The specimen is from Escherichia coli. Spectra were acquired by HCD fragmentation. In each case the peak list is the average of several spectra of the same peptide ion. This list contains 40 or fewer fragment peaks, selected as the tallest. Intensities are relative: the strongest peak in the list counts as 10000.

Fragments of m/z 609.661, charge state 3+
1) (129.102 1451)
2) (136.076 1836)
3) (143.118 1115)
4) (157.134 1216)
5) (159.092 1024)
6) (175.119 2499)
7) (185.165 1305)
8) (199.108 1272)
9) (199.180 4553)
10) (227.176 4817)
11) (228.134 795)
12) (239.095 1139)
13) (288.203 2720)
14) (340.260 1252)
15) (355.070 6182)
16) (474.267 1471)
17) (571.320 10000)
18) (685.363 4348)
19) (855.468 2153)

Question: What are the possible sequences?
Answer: LLIVDATDMGLNPGEIR, high, 99%

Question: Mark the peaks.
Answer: 175.12 (y1) | 199.18 (a2) | 227.18 (b2) | 228.13 (internal LN) | 288.20 (y2) | 340.26 (b3) | 474.27 (y4) | 571.32 (y5) | 685.36 (y6) | 855.47 (y8)

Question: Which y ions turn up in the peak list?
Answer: y1, y2, y4, y5, y6 and y8.

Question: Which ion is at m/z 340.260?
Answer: The peak at m/z 340.260 is b3: the first 3 residues (LLI), charge 1+.